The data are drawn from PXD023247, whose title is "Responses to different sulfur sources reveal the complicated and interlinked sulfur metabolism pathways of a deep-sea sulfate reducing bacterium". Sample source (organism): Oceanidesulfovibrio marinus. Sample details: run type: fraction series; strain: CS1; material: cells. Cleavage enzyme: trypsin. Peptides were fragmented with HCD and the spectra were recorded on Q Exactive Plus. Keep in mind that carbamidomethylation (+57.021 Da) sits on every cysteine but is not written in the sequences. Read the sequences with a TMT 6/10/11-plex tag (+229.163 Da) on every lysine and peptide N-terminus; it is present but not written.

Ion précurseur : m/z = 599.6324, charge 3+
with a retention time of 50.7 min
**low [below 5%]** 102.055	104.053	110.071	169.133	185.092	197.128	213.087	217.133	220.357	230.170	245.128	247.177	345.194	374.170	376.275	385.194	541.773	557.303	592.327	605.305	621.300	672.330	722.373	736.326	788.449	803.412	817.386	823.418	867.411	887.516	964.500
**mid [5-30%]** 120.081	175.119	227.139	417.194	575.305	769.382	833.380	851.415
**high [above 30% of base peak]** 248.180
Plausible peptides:
#1 MVDFEIPDAM(+15.99)LDR: 0.99
Molecular formula: C75[13C]4H126N17[15N]O25S2 | Calculated mass: 1795.8687 Da | Mass error: +3.7 ppm | Share of listed intensity explained: 35% | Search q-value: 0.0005 | Organism: Oceanidesulfovibrio marinus | Neutral mass: 1795.875 Da | Stretches of unproven order: M1-D3, A9-D12
Matched peaks: y1 = 175.119 | y5 = 621.300 | y6 = 736.326 | y7 = 833.380 | y7++ = 417.194 | b3 = 575.305 | b4 = 722.373 | b5 = 851.415 | b6 = 964.500 | y5-CH4SO = 557.303 | y6-CH4SO = 672.330 | y7-CH4SO = 769.382 | y7-CH4SO++ = 385.194 | a5 = 823.418 | E immonium = 102.055 | M immonium = 104.053 | F immonium = 120.081 | whole tag = 230.170